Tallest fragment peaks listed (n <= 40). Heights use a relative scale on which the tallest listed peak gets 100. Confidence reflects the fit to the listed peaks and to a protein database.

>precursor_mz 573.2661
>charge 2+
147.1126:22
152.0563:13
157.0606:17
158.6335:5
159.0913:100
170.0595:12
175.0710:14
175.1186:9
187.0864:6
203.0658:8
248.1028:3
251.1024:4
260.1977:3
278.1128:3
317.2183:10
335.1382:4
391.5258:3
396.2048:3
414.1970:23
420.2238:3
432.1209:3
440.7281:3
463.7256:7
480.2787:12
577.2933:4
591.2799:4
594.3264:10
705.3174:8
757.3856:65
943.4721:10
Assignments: 147.1126 y1 +K | 260.1977 y2 +I | 317.2183 y3 +G | 480.2787 y4 +Y | 594.3264 y5 +N | 757.3856 y6 +Y | 943.4721 y7 +W | 203.0658 b2 +SD | 577.2933 y5-NH3 | 463.7256 y7-NH3++ | 175.0710 a2 | 278.1128 int(YN) | 159.0913 Imm-W
Proposed peptide: SDWYNYGIK - 99%
Modifications: none | Elemental formula: C54H72N12O16 | Precursor error: -1.1 ppm | Share of listed intensity explained: 68% | Cleavages seen: 7 of 8 | Organism: Caenorhabditis elegans

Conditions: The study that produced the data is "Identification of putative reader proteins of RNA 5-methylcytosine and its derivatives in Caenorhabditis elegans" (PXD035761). Sample organism: Caenorhabditis elegans. The sample: material: whole worm lysate, RNA bait pulldown; time: gravid adult; medium: NGM plates with E. coli HB101. Protein cleavage by trypsin. MS/MS acquired on Q Exactive. Note that fragments of known charge are reported as if singly charged.